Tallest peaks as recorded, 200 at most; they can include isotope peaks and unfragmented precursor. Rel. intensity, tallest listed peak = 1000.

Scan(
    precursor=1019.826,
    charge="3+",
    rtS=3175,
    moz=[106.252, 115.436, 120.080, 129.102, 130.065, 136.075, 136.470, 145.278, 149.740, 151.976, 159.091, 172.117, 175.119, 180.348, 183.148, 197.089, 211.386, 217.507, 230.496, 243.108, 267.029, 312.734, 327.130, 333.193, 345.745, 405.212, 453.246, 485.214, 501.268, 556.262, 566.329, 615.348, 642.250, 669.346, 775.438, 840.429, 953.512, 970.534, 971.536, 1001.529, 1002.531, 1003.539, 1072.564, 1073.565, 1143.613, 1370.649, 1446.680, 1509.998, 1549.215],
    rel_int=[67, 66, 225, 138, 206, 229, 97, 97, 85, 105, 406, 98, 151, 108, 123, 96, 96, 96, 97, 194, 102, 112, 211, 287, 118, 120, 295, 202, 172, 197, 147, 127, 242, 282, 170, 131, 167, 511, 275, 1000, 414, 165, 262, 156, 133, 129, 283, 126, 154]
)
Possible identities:
1. KEFPINQIPNDWEGMDAAPESLEIWK | strong
Mods: none
Calculated mass: 3056.4590 Da
Bond coverage: 9 of 25
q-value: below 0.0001
Protein: Phosphoglycerate kinase (pgk, A0A2M8TUH1)
Protein positions: 299-324
Species: Prevotella intermedia
Observed mass: 3056.456 Da
Stretches of unproven order: K1-F3, P4-I5, N6-I8, P9-E13, G14-D16, P19-E20, S21-I24, W25-K26
Fragment assignments: 120.080 (imm F), 129.102 (y1-H2O), 159.091 (imm W), 243.108 (int(NQ)), 327.130 (int(PND)), 333.193 (y2), 405.212 (b3), 453.246 (int(PINQ)), 501.268 (y8 2+), 556.262 (int(PESLE)), 566.329 (int(PINQI)), 615.348 (b5), 642.250 (int(PNDWE)), 669.346 (int(PESLEI)), 775.438 (y6), 840.429 (b7-NH3), 953.512 (b8-NH3), 970.534 (b8), 971.536 (b8 isotope), 1001.529 (y8), 1002.531 (y8 isotope), 1003.539 (y8 2nd isotope), 1072.564 (y9), 1073.565 (y9 isotope), 1143.613 (y10), 1446.680 (y13)

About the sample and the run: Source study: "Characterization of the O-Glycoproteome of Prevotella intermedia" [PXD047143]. The material is from Prevotella intermedia ATCC 25611 = DSM 20706. Conditions of this sample: strain: ATCC 25611. The digest was prepared with trypsin. Measurements were performed with Orbitrap Fusion Lumos as the instrument.